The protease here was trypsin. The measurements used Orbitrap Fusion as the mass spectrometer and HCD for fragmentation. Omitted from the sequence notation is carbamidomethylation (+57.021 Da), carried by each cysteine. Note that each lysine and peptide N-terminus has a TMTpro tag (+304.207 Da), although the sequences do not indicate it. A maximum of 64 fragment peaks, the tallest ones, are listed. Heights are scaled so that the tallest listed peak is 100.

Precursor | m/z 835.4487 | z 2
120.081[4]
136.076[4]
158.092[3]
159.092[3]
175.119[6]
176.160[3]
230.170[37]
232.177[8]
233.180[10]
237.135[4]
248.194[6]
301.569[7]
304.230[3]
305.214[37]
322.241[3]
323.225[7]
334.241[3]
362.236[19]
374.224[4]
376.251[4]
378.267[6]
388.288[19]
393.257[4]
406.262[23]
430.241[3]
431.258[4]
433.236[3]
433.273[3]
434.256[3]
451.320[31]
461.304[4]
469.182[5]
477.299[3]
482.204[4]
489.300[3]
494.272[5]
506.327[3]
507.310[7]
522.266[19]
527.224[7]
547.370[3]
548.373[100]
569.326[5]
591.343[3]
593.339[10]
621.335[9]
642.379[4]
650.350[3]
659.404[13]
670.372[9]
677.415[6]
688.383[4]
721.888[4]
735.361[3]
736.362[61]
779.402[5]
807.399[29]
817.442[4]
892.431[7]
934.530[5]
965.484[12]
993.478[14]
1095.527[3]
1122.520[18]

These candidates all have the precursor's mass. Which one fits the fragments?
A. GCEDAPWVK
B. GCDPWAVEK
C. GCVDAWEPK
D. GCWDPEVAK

C. Looking at matched b and y ions, we get 3 for A, 3 for B, 11 for C and 3 for D.

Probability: 0.99
Peak labels: 451.32: y(1), 548.37: y(2), 677.42: y(3), 934.53: y(5), 362.24: b(1), 522.27: b(2), 621.34: b(3), 736.36: b(4), 807.40: b(5), 993.48: b(6), 1122.52: b(7), 659.40: y(3)-H2O, 334.24: a(1), 494.27: a(2), 593.34: a(3), 779.40: a(5), 965.48: a(6), 159.09: imm W, 305.21: cleaved tag